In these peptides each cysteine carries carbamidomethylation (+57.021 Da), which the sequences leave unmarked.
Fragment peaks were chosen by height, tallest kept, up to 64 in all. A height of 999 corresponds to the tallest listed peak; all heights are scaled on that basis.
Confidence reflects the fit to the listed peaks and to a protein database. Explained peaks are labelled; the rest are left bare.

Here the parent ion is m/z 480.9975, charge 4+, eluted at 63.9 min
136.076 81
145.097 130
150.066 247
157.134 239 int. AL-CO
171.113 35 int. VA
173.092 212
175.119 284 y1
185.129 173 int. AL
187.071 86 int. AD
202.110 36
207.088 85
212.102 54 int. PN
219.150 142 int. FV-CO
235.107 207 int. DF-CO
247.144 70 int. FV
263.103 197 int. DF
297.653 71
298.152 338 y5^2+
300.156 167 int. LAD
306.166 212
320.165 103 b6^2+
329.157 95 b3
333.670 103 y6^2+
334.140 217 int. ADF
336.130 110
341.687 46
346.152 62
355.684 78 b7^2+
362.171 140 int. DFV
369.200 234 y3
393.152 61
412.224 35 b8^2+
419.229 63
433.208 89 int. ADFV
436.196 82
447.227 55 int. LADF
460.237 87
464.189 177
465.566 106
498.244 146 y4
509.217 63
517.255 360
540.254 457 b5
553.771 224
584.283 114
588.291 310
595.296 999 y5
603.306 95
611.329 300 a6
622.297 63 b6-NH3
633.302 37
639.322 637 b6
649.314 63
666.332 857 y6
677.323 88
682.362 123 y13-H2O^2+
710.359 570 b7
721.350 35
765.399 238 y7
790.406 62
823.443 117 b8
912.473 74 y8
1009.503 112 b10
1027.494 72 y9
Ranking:
* DGRPNVALADFVAPEGHR 99%
Modified residues: none; Monoisotopic mass: 1919.9602 Da; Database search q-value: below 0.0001; From protein: Methionine synthase (Pden_1935, A1B3D4); Residues: 1056-1073; Neutral mass: 1919.961 Da

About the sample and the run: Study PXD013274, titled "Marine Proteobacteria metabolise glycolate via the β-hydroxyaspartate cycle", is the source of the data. organism=Paracoccus denitrificans PD1222. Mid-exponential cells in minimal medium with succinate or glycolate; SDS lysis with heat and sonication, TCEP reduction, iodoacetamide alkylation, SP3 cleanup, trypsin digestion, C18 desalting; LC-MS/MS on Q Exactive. The sample: strain: PD1222; material: cells; time: mid-exponential phase; extract: SDS lysate, tryptic peptides (SP3). Digested with trypsin. Instrument | Q Exactive.